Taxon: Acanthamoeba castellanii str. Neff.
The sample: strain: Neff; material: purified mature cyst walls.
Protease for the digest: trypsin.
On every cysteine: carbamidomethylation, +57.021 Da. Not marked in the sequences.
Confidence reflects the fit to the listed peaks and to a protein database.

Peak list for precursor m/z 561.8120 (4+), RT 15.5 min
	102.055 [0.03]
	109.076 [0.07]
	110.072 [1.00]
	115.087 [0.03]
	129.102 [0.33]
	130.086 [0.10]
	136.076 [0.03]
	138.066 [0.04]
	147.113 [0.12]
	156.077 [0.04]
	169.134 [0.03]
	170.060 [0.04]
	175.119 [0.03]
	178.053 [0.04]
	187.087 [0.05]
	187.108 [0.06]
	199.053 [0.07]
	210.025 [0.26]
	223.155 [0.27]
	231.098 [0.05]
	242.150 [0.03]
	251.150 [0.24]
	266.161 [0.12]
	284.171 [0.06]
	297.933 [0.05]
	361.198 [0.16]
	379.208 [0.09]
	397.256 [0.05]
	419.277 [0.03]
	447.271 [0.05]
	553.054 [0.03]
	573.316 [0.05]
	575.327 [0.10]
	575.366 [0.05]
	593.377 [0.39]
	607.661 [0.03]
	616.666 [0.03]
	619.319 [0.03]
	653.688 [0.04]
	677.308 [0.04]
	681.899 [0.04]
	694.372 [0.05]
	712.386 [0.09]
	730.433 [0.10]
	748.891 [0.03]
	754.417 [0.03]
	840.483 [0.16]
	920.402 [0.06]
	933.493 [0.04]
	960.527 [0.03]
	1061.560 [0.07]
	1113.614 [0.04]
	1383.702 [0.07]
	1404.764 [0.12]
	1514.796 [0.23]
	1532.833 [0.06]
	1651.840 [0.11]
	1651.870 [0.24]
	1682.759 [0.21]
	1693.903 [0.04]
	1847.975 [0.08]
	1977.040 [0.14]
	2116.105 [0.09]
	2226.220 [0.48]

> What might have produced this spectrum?
1. HIQPVHKTEITTEHPVLHK (near certain, 99%)

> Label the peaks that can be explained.
| m/z | ion |
|---|---|
| 102.055 | imm. E |
| 110.072 | imm. H |
| 129.102 | y1-H2O+ |
| 130.086 | y1-NH3+ |
| 147.113 | y1+ |
| 223.155 | a2+ |
| 231.098 | int TE |
| 242.150 | int IQ |
| 251.150 | b2+ |
| 266.161 | y2-H2O+ |
| 284.171 | y2+ |
| 361.198 | b3-H2O+ |
| 379.208 | b3+ |
| 397.256 | y3+ |
| 447.271 | int HPVL |
| 575.327 | b5+ |
| 593.377 | y5+ |
| 616.666 | b16+++ |
| 694.372 | b6-H2O+ |
| 712.386 | b6+ |
| 730.433 | y6+ |
| 748.891 | b13-H2O++ |
| 840.483 | b7+ |
| 960.527 | y8+ |
| 1061.560 | y9+ |
| 1404.764 | y12+ |
| 1514.796 | b13+ |
| 1532.833 | y13+ |
| 1651.870 | b14+ |
| 1847.975 | b16+ |
| 1977.040 | y17-NH3+ |

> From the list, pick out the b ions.
b2, b3, b5, b6, b7, b13, b14 and b16.

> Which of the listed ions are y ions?
y1, y2, y3, y5, y6, y8, y9, y12 and y13.

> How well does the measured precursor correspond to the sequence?
The m/z should be 561.8116 in theory, so the error is +0.6 ppm.